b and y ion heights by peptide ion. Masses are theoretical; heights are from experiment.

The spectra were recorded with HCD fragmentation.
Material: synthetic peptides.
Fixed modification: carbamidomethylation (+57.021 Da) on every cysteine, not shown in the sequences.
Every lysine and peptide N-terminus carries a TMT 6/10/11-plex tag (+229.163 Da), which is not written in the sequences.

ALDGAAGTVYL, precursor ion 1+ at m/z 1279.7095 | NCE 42
295.165 2 y2
301.207 90 b1
414.291 30 b2
529.318 100 b3
586.340 58 b4
657.377 40 b5
728.414 18 b6
785.435 21 b7
886.483 5 b8

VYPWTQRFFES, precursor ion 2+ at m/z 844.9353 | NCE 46
106.050 4 y1
329.239 100 b1
492.302 84 b2
589.355 10 b3
685.330 9 y5
775.434 18 b4
813.389 8 y6
876.482 7 b5
914.437 7 y7
1197.569 11 y9
1360.632 7 y10

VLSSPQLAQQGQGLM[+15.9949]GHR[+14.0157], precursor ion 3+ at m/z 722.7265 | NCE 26
189.135 32 y1
326.194 8 y2
329.239 7 b1
350.682 9 y6++
383.215 27 y3
442.323 9 b2
443.222 29 y8++
507.251 27 y9++
529.355 9 b3
530.250 19 y4
571.280 40 y10++
606.799 35 y11++
616.387 77 b4
643.334 9 y5
663.341 28 y12++
700.356 52 y6
775.896 11 y14++
828.414 16 y7
841.498 100 b6
885.436 81 y8
954.582 33 b7
989.523 9 b17++
1013.495 40 y9
1025.619 43 b8
1141.553 28 y10
1212.590 16 y11
1281.736 5 b10

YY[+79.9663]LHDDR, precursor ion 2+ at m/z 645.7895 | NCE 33
175.119 55 y1
290.146 100 y2
393.234 6 b1
405.173 6 y3
443.707 4 b4++
501.220 7 b5++
542.232 4 y4
558.734 9 b6++
636.263 9 b2
655.316 2 y5
749.347 8 b3
886.406 7 b4
898.345 3 y6
1001.433 44 b5
1116.460 18 b6

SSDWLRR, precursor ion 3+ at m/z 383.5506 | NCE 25
175.119 12 y1
222.656 1 y3++
315.695 100 y4++
317.202 1 b1
331.220 2 y2
373.209 1 y5++
404.234 3 b2
444.304 1 y3
487.766 8 b6++
519.261 62 b3
705.341 5 b4
818.425 1 b5

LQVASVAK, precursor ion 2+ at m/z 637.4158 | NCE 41
343.254 72 b1
376.276 52 y1
447.313 45 y2
471.313 100 b2
546.381 15 y3
570.381 34 b3
633.413 27 y4
641.418 34 b4
704.450 33 y5
728.450 35 b5
803.519 15 y6
827.519 10 b6
898.556 9 b7
931.577 12 y7

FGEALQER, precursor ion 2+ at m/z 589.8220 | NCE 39
175.119 90 y1
304.162 11 y2
377.239 20 b1
432.220 6 y3
434.260 10 b2
545.304 8 y4
563.303 62 b3
616.341 34 y5
634.340 100 b4
745.384 4 y6
747.424 53 b5
802.405 32 y7
875.482 21 b6

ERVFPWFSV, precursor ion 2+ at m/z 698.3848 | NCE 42
118.086 14 y1
205.118 40 y2
352.187 2 y3
359.213 10 b1
381.229 28 b4++
429.755 100 b5++
515.314 22 b2
522.795 60 b6++
596.329 20 b7++
614.382 9 b3
635.319 5 y5
639.845 6 b8++
761.451 24 b4
858.503 12 b5
1037.557 4 y8
1044.583 24 b6
1191.651 3 b7

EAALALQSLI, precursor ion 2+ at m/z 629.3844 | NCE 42
132.102 2 y1
245.186 4 y2
359.213 6 b1
430.250 10 b2
501.287 36 b3
614.371 62 b4
685.408 100 b5
798.492 20 b6
926.551 3 b7

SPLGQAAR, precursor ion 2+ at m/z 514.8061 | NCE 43
175.119 100 y1
246.156 7 y2
317.202 58 b1
414.255 3 b2
445.252 3 y4
502.273 15 y5
527.339 39 b3
584.361 31 b4
615.357 9 y6
712.410 84 y7
783.456 18 b6

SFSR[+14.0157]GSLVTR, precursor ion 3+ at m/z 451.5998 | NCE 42
175.119 100 y1
276.167 21 y2
317.202 38 b1
361.213 7 b4++
375.235 31 y3
389.724 4 b5++
401.748 3 y7++
433.240 36 b6++
445.264 9 y8++
464.271 32 b2
488.319 20 y4
489.782 39 b7++
518.799 6 y9++
539.316 9 b8++
551.303 23 b3
575.351 21 y5
632.373 68 y6
778.441 2 b5
978.557 5 b7